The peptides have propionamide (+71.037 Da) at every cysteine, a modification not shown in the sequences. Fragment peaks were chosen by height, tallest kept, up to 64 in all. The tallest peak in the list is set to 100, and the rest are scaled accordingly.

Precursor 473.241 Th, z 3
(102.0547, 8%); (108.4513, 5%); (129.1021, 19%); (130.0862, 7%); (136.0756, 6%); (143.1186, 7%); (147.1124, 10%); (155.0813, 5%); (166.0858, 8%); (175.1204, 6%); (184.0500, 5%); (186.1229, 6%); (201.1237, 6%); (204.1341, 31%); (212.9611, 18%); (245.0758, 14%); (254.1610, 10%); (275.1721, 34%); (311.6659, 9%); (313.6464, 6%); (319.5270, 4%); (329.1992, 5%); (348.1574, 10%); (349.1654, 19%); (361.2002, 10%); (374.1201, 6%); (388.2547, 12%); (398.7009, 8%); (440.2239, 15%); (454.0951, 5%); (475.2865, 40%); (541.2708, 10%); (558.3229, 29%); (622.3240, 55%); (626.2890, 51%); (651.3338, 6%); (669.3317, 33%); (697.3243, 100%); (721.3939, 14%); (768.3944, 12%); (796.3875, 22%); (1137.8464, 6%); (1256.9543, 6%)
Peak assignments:
m/z 147.1124: y1 +K
m/z 204.1341: y2 +G
m/z 275.1721: y3 +A
m/z 388.2547: y4 +L
m/z 475.2865: y5 +S
m/z 622.3240: y6 +M[Oxidation]
m/z 311.6659: y6++
m/z 721.3939: y7 +V
m/z 361.2002: y7++
m/z 254.1610: b2 +RP
m/z 440.2239: b4 +GE
m/z 626.2890: b6 +EG
m/z 313.6464: b6++
m/z 697.3243: b7 +A
m/z 349.1654: b7++
m/z 796.3875: b8 +V
m/z 398.7009: b8++
m/z 129.1021: y1-H2O
m/z 130.0862: y1-NH3
m/z 186.1229: y2-H2O
m/z 558.3229: y6-CH4SO
m/z 329.1992: y7-CH4SO++
m/z 669.3317: a7
m/z 768.3944: a8
m/z 155.0813: internal PG
m/z 201.1237: internal SL
m/z 348.1574: internal M[Oxidation]SL
m/z 102.0547: imm(E)
Top hit: RPGEEGAVM[Oxidation]SLAGK - very high, 99%
Intensity explained: 84%
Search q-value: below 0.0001
Observed mass: 1416.701 Da
Order not shown by the fragments: R1-P2, G3-E4, E5-G6

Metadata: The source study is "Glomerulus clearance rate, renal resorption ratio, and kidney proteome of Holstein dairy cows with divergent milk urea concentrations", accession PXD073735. Taxon: Bos taurus. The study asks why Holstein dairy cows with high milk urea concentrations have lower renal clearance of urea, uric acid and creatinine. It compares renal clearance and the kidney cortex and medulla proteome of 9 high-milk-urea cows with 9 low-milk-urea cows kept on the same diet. Sample details: strain: German Holstein; material: kidney cortex and medulla; medium: total mixed ration, 15% crude protein. Enzymatic digestion was performed using trypsin. Instrument | Q Exactive HF.